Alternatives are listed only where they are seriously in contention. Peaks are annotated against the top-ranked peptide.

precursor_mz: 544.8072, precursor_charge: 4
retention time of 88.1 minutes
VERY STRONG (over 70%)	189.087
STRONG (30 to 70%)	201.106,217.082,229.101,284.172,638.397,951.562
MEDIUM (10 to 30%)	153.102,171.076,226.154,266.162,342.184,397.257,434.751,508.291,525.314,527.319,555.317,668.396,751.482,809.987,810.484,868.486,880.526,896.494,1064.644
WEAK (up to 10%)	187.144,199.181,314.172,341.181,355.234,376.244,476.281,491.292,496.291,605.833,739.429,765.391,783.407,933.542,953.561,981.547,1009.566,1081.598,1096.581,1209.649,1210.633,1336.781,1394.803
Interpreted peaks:
mz,ion
284.172,y2+ +HK
397.257,y3+ +I
525.314,y4+ +Q
638.397,y5+ +L
751.482,y6+ +L
376.244,y6++
880.526,y7+ +E
951.562,y8+ +A
476.281,y8++
1064.644,y9+ +L
809.987,y14++
217.082,b2+ +DT
783.407,b7+
266.162,y2-H2O+
508.291,y4-NH3+
933.542,y8-H2O+
765.391,b7-H2O+
189.087,a2+
201.106,int. PM-CO
226.154,int. PK
229.101,int. PM
314.172,int. LAE
341.181,int. PKD
342.184,int. PML
355.234,int. LLQ
555.317,int. PKDTI
668.396,int. PKDTIL
810.484,y14++ 13C
Proposed peptides:
1. DTPMLPKDTILAELLQIHK | 99%
Modified residues: none | Formula: C98H166N24O29S | Precursor error: +1.1 ppm | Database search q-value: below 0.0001 | Protein match: Transcriptional regulator ATRX (Atrx, Q61687) | Location: 2210-2228 | Taxon: Mus musculus | Measured neutral mass: 2175.200 Da | Residues the ladder does not order: D1-T2, P3-L5, P6-K7, D8-I10, H18-K19

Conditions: The sample is from Mus musculus. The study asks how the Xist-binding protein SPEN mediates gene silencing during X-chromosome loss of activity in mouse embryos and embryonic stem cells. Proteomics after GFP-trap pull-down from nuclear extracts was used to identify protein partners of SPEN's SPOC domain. Sample details: material: nuclear extract; extract: GFP-trap immunoprecipitate. Proteins were cut into peptides with trypsin. Spectra were recorded on Q Exactive HF-X using HCD fragmentation.